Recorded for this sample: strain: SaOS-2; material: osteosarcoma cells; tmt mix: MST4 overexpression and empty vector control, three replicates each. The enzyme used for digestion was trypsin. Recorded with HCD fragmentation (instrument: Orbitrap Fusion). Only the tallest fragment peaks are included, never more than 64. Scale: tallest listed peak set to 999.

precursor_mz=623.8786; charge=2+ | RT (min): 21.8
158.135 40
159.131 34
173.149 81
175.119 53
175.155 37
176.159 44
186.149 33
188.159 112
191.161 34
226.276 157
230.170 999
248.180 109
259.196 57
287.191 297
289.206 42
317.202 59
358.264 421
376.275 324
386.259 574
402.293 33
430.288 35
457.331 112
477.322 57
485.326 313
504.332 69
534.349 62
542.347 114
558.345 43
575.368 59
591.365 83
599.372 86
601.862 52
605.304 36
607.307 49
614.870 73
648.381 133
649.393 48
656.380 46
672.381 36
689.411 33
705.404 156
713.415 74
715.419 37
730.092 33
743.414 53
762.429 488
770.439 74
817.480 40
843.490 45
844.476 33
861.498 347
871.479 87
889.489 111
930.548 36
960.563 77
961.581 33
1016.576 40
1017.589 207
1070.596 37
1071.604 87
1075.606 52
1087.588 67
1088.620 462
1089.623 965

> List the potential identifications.
(tmt)-GVVGGGGGTK(tmt) (0.99)

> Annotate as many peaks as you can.
y1 +K(tmt) = 376.275, y2 +T = 477.322, y3 +G = 534.349, y4 +G = 591.365, y5 +G = 648.381, y6 +G = 705.404, y7 +G = 762.429, y8 +V = 861.498, y9 +V = 960.563, b1 +(tmt)-G = 287.191, b2 +V = 386.259, b3 +V = 485.326, b4 +G = 542.347, b5 +G = 599.372, b7 +GG = 713.415, b8 +G = 770.439, b9 +T = 871.479, y8-H2O = 843.490, y8-NH3 = 844.476, a1 = 259.196, a2 = 358.264, a3 = 457.331, precursor-H2O(2+) = 614.870, cleaved tag = 230.170

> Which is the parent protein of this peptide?
Myotubularin-related protein 12 (MTMR12, Q9C0I1), residues 5 to 14.